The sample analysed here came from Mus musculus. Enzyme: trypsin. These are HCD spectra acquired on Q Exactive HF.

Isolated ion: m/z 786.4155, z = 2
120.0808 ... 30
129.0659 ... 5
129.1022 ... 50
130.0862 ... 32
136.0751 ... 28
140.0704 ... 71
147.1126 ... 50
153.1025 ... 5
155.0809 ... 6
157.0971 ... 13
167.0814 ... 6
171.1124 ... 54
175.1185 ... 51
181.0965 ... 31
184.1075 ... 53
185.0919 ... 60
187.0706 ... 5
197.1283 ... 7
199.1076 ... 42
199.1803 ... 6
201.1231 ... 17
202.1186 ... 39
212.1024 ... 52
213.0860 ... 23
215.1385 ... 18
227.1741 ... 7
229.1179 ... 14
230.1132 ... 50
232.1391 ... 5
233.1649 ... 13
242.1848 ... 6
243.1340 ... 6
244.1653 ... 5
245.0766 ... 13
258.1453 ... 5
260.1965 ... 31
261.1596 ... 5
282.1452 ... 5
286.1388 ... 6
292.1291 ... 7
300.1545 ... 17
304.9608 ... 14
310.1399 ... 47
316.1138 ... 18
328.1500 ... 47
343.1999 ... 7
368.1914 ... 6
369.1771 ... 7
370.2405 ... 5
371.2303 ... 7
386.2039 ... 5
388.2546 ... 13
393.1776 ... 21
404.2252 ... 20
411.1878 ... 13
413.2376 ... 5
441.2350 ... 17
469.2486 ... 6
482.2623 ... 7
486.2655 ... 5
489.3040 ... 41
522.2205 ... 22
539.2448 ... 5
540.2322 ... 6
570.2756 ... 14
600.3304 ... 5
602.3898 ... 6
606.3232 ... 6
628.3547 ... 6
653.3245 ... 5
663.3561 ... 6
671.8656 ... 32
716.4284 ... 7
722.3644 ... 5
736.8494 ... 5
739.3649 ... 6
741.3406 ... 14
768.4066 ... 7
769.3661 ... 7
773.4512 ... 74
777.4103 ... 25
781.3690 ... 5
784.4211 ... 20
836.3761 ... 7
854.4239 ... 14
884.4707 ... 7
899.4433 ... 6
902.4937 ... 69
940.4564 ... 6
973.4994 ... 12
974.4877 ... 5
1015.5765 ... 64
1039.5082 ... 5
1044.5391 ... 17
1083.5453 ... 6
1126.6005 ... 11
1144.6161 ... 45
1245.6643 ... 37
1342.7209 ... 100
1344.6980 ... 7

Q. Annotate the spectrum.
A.
147.1126 y1 +K
260.1965 y2 +I
388.2546 y3 +Q
489.3040 y4 +T
602.3898 y5 +I
716.4284 y6 +N
773.4512 y7 +G
902.4937 y8 +E
1015.5765 y9 +L
1144.6161 y10 +E
1245.6643 y11 +T
1342.7209 y12 +P
671.8656 y12^2
230.1132 b2 +QT
129.1022 y1-H2O
130.0862 y1-NH3
242.1848 y2-H2O
371.2303 y3-NH3
1126.6005 y10-H2O
663.3561 y12-NH3^2
212.1024 b2-H2O
213.0860 b2-NH3
310.1399 b3-NH3
411.1878 b4-NH3
539.2448 b5-H2O
540.2322 b5-NH3
781.3690 b7-H2O
202.1186 a2
777.4103 prec-H2O^2
171.1124 int TP-CO
181.0965 int TP-H2O
187.0706 int EG
197.1283 int IT-H2O
199.1076 int TP
215.1385 int IT
243.1340 int EL
282.1452 int TPT-H2O
300.1545 int TPT
328.1500 int PTE
343.1999 int ITQ
386.2039 int GNIT
441.2350 int PTEL
570.2756 int PTELE

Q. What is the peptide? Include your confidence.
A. {"QTPTELEGNITQIK": "very high"}

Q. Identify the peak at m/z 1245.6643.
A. The ion y11 gives the peak at m/z 1245.6643; it corresponds to the last 11 residues (TELEGNITQIK), charge 1+.

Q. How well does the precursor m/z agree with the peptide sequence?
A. Against the calculated m/z of 786.4174, the error is -2.4 ppm.